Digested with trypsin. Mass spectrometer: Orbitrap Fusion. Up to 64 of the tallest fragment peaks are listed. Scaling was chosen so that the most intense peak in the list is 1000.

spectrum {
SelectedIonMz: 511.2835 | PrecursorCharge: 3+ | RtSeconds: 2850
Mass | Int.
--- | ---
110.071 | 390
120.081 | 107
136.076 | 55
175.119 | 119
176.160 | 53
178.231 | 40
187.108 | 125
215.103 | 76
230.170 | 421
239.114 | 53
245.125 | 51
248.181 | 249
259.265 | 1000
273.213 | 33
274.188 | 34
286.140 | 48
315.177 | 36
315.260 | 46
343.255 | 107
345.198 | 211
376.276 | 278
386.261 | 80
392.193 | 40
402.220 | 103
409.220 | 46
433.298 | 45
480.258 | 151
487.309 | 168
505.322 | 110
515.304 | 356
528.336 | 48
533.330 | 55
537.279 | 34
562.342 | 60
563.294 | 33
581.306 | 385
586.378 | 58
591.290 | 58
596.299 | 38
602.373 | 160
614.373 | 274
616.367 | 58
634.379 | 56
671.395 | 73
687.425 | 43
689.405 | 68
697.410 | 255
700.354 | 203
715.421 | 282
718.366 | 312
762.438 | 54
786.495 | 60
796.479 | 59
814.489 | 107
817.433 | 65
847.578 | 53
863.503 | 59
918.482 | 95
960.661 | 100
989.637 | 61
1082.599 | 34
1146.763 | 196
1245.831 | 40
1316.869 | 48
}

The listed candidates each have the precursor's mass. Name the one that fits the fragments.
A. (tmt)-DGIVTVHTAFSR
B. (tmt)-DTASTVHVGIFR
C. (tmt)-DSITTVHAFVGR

A fits best. Counting the matched b and y ions gives 13 for A, 2 for B and 2 for C.

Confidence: 0.99
Peak annotations: [(110.07, "Imm-H"), (120.08, "Imm-F"), (175.12, "y(1)"), (230.17, "whole tag"), (239.11, "int(HT)"), (245.13, "y(2)-NH3"), (345.20, "b(1)"), (392.19, "y(3)-NH3"), (402.22, "b(2)"), (409.22, "y(3)"), (480.26, "y(4)"), (487.31, "a(3)"), (515.30, "b(3)"), (563.29, "y(5)-H2O"), (581.31, "y(5)"), (586.38, "a(4)"), (614.37, "b(4)"), (687.43, "a(5)"), (697.41, "b(5)-H2O"), (700.35, "y(6)-H2O"), (715.42, "b(5)"), (718.37, "y(6)"), (786.50, "a(6)"), (796.48, "b(6)-H2O"), (814.49, "b(6)"), (817.43, "y(7)"), (918.48, "y(8)")]